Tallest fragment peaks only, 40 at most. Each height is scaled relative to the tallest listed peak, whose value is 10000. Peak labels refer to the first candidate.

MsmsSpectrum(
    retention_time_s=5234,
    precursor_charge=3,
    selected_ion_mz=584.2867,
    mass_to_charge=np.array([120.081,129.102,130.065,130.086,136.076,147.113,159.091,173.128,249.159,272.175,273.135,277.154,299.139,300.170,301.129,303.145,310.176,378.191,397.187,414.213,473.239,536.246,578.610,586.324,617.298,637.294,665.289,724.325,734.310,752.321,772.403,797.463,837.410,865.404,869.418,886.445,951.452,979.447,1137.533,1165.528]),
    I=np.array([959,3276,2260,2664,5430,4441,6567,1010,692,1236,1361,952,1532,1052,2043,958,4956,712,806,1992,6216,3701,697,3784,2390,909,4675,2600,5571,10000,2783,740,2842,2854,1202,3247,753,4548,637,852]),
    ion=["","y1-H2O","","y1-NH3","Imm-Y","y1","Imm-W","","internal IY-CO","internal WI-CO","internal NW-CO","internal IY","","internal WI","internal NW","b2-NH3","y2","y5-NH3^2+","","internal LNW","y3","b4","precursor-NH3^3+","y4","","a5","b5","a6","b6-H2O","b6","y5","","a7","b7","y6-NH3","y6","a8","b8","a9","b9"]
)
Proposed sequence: YRTDESLNWIYYK (confident, 99%)
Mods: none
Chemical formula: C82H115N19O24
Monoisotopic mass: 1749.8362 Da
Mass error: +1.2 ppm
Intensity explained: 91%
Bonds covered: 9 of 12
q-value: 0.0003
Source protein: Retinoschisin (RS1, F1MPS1)
Residues: 155-167
Organism: Bos taurus

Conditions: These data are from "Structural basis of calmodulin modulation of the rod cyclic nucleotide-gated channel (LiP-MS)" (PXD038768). The sample material stems from Bos taurus. Experimental condition: material: rod outer segment membranes. For digestion, trypsin was used. Mass spectrometer Orbitrap Exploris 480, fragmentation HCD.